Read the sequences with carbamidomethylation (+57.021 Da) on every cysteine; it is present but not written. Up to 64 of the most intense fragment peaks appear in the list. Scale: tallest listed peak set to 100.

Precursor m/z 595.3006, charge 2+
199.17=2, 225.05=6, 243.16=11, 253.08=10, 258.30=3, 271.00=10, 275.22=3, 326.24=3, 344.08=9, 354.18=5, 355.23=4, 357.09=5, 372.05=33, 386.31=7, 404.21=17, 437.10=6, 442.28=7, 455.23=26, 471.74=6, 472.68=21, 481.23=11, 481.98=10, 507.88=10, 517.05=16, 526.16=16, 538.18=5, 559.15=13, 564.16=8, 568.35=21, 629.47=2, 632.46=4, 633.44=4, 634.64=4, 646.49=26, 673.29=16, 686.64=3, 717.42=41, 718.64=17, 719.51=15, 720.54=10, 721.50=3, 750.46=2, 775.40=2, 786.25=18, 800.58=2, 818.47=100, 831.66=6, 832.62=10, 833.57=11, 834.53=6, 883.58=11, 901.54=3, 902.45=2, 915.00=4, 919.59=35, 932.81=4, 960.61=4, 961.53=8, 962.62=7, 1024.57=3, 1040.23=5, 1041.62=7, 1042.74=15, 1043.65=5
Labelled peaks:
* 275.22 = y2+ +QK
* 404.21 = y3+ +E
* 646.49 = y5+ +EI
* 717.42 = y6+ +A
* 818.47 = y7+ +T
* 919.59 = y8+ +T
* 271.00 = b2+ +(+42.01)-DL
* 372.05 = b3+ +T
* 673.29 = b6+ +TAE
* 786.25 = b7+ +I
* 386.31 = y3-H2O+
* 901.54 = y8-H2O+
* 507.88 = y9-H2O++
* 253.08 = b2-H2O+
* 354.18 = b3-H2O+
* 455.23 = b4-H2O+
* 526.16 = b5-H2O+
* 243.16 = a2+
* 344.08 = a3+
* 517.05 = y9++ or y4+
Leading candidate: (+42.01)-DLTTAEIEQK
Probability correct: 85%
Other possibilities: none in contention
Modifications: acetylation on the N-terminus
Elemental formula: C50H84N12O21
Matched intensity: 57%
Backbone bonds with an ion: 7 of 9
Protein: Large ribosomal subunit protein uL29 (rpmC, P12873)
Position in protein: 8-17
Precursor neutral mass: 1188.587 Da

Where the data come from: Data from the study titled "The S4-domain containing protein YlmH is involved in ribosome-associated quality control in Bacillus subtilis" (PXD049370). The biological material was derived from Bacillus subtilis subsp. subtilis str. 168. Recorded for this sample: strain: 168; material: cells; medium: LB; extract: anti-FLAG affinity pull-down, in-gel tryptic digest. Proteins were cut into peptides with trypsin. Acquired on Q Exactive Plus. The fragment scans are low resolution (about ±0.5 m/z).